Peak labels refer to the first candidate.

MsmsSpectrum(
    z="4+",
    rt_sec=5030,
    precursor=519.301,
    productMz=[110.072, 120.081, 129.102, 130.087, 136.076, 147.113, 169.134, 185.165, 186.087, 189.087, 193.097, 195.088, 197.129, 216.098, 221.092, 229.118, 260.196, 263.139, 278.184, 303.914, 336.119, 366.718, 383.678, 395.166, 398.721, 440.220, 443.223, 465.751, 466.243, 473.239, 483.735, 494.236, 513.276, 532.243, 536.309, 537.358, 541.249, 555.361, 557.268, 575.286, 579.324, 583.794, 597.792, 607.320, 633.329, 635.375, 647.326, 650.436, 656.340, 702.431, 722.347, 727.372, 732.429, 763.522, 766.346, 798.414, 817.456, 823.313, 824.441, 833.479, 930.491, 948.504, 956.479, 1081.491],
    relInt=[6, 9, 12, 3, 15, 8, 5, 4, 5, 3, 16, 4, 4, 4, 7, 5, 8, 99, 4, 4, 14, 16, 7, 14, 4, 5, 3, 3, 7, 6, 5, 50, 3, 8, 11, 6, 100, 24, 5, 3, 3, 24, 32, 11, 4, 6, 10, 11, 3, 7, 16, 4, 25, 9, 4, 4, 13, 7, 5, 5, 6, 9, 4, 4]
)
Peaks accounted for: y1 = 147.113, y5 = 557.268, y6 = 656.340, y7 = 727.372, y8 = 798.414, y10 = 956.479, y16^3 = 513.276, b5 = 537.358, b6 = 650.436, b7 = 763.522, y1-18 = 129.102, y1-17 = 130.087, y13-18^2 = 597.792, y14-18^2 = 647.326, y17-17^2 = 817.456, imm H = 110.072
Best hit: GRLPLLLVANAGTAAVGHTDK (prob. 90%)
Mods: none | Molecular formula: C91H156N28O27 | Monoisotopic mass: 2073.1695 Da | Intensity explained: 18% | Bond coverage: 9 of 20 | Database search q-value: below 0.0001 | Protein match: Pyridoxal-dependent decarboxylase domain-containing protein 1 (Pdxdc1, Q99K01) | Species: Mus musculus | Order not fixed by the main ion series: G1-L5, V8-A11, G12-T13, G17-D20

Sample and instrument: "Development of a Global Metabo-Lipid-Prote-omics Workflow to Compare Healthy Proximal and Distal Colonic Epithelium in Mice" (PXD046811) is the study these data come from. This sample is of Mus musculus origin. Experimental condition: genotype: wild type; health: healthy. Cleavage enzyme: trypsin. Run on Q Exactive HF-X, fragmented with HCD.